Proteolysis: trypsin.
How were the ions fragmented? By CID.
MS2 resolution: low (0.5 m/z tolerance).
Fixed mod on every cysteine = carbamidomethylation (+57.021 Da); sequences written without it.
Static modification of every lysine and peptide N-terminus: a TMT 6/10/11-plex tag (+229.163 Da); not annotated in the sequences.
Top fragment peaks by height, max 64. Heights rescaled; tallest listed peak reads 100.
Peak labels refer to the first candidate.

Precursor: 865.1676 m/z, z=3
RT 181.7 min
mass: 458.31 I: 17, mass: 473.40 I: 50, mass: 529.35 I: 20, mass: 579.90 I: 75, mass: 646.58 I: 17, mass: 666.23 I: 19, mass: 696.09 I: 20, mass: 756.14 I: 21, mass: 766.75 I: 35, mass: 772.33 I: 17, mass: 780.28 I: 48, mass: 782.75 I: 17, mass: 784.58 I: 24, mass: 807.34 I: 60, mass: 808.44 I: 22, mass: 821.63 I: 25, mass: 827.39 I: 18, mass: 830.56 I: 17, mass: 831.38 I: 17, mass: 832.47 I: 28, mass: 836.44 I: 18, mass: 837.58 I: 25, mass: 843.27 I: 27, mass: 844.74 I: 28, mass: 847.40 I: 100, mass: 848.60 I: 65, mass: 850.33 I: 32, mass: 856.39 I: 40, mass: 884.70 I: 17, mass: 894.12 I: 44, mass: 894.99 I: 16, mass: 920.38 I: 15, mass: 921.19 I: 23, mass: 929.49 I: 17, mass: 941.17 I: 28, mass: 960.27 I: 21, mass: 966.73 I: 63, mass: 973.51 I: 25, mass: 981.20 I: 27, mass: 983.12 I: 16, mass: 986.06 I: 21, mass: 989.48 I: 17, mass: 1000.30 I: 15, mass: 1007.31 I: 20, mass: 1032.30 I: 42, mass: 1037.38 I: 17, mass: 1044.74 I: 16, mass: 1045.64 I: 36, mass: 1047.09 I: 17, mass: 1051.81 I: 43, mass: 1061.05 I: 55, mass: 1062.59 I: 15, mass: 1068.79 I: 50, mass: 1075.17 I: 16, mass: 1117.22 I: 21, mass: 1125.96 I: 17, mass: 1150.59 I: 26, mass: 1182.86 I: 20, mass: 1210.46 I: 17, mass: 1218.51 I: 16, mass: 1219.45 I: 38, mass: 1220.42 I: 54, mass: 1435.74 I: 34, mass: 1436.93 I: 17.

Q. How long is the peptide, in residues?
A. It has 17 residues.

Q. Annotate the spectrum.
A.
473.40  y2
830.56  y3
1045.64  y5
579.90  y6++
666.23  y8++
772.33  y10++
837.58  y11++
894.12  y12++
1068.79  y15++
458.31  b2
807.34  b5
920.38  b6
1150.59  b8
1435.74  b11
1061.05  b15++
808.44  b5 iso1
1436.93  b11 iso1

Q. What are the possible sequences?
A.
1) IDFSDIMVLGDINTKPK - 0.99

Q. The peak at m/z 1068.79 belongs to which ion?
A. At m/z 1068.79: y15++, corresponding to the last 15 residues (FSDIMVLGDINTKPK), charge 2+.

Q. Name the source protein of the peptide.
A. Solute carrier family 12 member 2 (Slc12a2, P55012), residues 1074 to 1090.